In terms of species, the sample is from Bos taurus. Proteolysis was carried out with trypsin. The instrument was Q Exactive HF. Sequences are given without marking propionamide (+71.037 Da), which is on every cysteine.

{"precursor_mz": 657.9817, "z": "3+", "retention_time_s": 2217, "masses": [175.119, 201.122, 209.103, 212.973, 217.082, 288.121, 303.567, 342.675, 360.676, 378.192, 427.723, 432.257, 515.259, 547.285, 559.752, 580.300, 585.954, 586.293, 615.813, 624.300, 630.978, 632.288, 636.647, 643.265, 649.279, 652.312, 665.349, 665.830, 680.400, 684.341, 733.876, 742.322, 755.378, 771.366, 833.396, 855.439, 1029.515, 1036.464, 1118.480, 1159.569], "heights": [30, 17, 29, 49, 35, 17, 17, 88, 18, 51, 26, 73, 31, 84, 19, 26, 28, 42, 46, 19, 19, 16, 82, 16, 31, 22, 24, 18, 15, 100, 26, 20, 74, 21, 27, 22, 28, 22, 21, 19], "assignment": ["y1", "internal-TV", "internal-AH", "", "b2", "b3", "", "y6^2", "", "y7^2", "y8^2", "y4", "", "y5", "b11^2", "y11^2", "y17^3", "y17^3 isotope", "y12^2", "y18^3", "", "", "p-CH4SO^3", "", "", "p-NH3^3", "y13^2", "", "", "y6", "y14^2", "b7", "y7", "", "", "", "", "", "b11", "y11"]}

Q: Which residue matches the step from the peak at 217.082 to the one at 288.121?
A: A residue mass of 71.037, that of alanine (A), matches the observed gap of 71.039.

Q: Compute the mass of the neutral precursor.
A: Subtract 1.00728 from the m/z and multiply the result by 3: 1970.923 Da.

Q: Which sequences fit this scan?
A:
1) TDAM[Oxidation]AHVAGFTVAHDVSAR: firm